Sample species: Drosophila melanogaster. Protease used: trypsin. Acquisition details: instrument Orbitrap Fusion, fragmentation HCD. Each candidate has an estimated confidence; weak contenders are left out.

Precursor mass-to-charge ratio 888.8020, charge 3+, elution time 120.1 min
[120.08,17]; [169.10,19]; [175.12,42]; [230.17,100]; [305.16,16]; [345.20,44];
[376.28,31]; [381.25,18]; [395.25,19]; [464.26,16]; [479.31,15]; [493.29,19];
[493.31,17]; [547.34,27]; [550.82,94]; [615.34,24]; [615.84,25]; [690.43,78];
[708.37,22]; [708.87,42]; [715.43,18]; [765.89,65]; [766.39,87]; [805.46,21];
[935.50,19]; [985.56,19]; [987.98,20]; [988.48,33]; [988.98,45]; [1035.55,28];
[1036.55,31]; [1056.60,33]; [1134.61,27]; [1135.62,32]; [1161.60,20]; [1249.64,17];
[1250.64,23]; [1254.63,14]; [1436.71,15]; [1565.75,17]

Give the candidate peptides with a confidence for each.
[+229.1629]-DSK[+229.1629]PVDEADDVTEDLIAAFR [90%]

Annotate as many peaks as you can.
[(120.08, "immonium F"), (175.12, "y(1)"), (230.17, "cleaved tag"), (305.16, "y(2)-NH3"), (345.20, "b(1)"), (395.25, "b(3)^2+"), (464.26, "y(4)"), (493.31, "b(5)^2+"), (550.82, "b(6)^2+"), (615.34, "b(7)^2+"), (615.84, "b(7)^2+ isotope"), (690.43, "y(6)"), (708.37, "b(9)^2+"), (765.89, "b(10)^2+"), (766.39, "b(10)^2+ isotope"), (805.46, "y(7)"), (987.98, "b(14)^2+"), (988.48, "b(14)^2+ isotope"), (988.98, "b(14)^2+ 2nd isotope"), (1035.55, "y(9)"), (1036.55, "y(9) isotope"), (1134.61, "y(10)"), (1135.62, "y(10) isotope"), (1249.64, "y(11)"), (1250.64, "y(11) isotope")]

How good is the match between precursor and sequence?
Calc. m/z 888.7971, error +5.5 ppm.

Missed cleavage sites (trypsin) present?
No site was missed.